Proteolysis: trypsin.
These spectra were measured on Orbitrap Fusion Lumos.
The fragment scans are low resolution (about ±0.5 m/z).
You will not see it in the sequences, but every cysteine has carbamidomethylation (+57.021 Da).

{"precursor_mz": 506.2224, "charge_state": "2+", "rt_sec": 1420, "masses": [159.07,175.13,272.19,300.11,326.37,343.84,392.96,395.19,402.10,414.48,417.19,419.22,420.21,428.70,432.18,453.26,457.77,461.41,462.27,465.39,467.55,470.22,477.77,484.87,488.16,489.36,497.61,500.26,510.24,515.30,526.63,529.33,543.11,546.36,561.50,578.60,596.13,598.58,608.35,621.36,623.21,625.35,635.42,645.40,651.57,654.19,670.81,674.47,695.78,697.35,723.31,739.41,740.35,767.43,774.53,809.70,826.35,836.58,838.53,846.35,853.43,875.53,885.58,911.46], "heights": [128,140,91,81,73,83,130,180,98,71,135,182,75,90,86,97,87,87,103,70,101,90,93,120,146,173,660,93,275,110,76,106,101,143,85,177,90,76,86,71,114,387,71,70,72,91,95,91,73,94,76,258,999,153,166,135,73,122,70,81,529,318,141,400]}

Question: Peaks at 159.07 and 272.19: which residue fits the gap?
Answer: That is a gap of 113.12, so it matches leucine or isoleucine (L/I) (residue mass 113.08).

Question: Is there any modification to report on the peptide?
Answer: No.

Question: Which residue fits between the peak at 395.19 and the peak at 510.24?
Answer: The match is aspartate (D): gap 115.05, residue mass 115.03.

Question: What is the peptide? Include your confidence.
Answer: SALDDDGYR
ID confidence: confident

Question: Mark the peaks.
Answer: b2 at 159.07; y1 at 175.13; b3 at 272.19; y3 at 395.19; precursor-H2O²⁺ at 497.61; y4 at 510.24; y5 at 625.35; y6-NH3 at 723.31; y6 at 740.35; y7 at 853.43

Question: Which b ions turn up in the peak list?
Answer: b2 and b3.

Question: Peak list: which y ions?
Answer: y1, y3, y4, y5, y6 and y7.